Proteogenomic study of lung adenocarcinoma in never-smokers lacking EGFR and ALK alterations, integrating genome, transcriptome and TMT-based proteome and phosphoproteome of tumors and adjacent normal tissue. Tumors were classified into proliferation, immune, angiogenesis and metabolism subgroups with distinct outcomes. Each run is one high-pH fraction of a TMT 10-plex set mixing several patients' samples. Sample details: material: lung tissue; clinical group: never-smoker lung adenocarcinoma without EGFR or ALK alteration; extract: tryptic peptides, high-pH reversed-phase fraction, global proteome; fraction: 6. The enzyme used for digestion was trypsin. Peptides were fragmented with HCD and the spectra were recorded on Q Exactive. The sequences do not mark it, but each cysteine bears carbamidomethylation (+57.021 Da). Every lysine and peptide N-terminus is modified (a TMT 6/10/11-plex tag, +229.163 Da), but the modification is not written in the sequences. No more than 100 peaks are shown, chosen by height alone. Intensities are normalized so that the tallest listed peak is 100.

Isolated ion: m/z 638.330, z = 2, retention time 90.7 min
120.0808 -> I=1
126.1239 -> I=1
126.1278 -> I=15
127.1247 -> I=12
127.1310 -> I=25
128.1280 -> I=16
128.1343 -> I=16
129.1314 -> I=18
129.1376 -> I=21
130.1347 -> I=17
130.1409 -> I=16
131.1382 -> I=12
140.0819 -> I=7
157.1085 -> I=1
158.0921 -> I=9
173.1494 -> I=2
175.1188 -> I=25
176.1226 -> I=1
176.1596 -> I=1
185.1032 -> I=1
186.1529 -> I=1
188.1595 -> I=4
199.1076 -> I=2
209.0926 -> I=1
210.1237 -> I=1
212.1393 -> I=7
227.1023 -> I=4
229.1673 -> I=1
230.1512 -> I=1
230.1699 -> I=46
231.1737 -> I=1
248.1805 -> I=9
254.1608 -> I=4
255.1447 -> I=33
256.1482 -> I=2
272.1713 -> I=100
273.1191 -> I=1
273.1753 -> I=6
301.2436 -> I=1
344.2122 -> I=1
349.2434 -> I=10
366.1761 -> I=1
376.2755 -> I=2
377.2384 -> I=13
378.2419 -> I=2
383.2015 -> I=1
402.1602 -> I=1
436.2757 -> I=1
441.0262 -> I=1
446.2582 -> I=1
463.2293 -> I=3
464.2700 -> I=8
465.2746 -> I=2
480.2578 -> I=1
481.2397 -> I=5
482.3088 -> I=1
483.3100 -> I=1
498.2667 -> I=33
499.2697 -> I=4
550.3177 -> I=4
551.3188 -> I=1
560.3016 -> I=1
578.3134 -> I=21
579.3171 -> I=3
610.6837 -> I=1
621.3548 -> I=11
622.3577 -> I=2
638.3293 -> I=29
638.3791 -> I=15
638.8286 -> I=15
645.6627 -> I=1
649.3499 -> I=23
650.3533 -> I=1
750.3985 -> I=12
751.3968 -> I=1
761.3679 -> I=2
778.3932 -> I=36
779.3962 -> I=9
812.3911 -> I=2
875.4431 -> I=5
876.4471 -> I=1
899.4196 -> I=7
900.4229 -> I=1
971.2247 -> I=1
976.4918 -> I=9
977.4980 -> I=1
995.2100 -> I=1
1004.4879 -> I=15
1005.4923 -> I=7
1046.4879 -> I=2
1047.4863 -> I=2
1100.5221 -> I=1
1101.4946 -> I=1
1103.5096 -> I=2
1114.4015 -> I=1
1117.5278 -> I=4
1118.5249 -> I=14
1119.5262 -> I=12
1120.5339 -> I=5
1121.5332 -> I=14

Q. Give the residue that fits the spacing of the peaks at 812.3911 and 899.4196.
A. The gap amounts to 87.0285; the matching residue is serine (S) at residue mass 87.0320.

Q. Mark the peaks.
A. 175.1188 is y1 +R | 272.1713 is y2 +P | 498.2667 is y4 +PE | 812.3911 is y7 +NAE | 899.4196 is y8 +S | 377.2384 is b1 +F | 464.2700 is b2 +S | 578.3134 is b3 +N | 649.3499 is b4 +A | 778.3932 is b5 +E | 875.4431 is b6 +P | 1004.4879 is b7 +E | 157.1085 is y1-H2O | 158.0921 is y1-NH3 | 254.1608 is y2-H2O | 255.1447 is y2-NH3 | 383.2015 is y3-H2O | 480.2578 is y4-H2O | 481.2397 is y4-NH3 | 446.2582 is b2-H2O | 560.3016 is b3-H2O | 761.3679 is b5-NH3 | 349.2434 is a1 | 436.2757 is a2 | 550.3177 is a3 | 621.3548 is a4 | 750.3985 is a5 | 976.4918 is a7 | 638.3293 is prec++ | 199.1076 is int(EP-CO) | 209.0926 is int(EP-H2O) | 227.1023 is int(EP) | 273.1191 is int(SNA) | 402.1602 is int(SNAE) | 120.0808 is imm. F | 230.1699 is tag ion | 126.1239 is tag reporter | 126.1278 is tag reporter | 127.1247 is tag reporter | 127.1310 is tag reporter | 128.1280 is tag reporter | 128.1343 is tag reporter | 129.1314 is tag reporter | 129.1376 is tag reporter | 130.1347 is tag reporter | 130.1409 is tag reporter | 131.1382 is tag reporter | 176.1226 is y1 isotope | 231.1737 is tag ion isotope | 256.1482 is y2-NH3 isotope | 273.1753 is y2 isotope | 378.2419 is b1 isotope | 465.2746 is b2 isotope | 499.2697 is y4 isotope | 551.3188 is a3 isotope | 579.3171 is b3 isotope | 622.3577 is a4 isotope | 638.8286 is prec++ isotope | 650.3533 is b4 isotope | 751.3968 is a5 isotope | 779.3962 is b5 isotope | 876.4471 is b6 isotope | 900.4229 is y8 isotope | 977.4980 is a7 isotope | 1005.4923 is b7 isotope

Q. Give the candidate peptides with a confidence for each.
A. FSNAEPEPR
Match confidence: 99%
Not ruled out: none in contention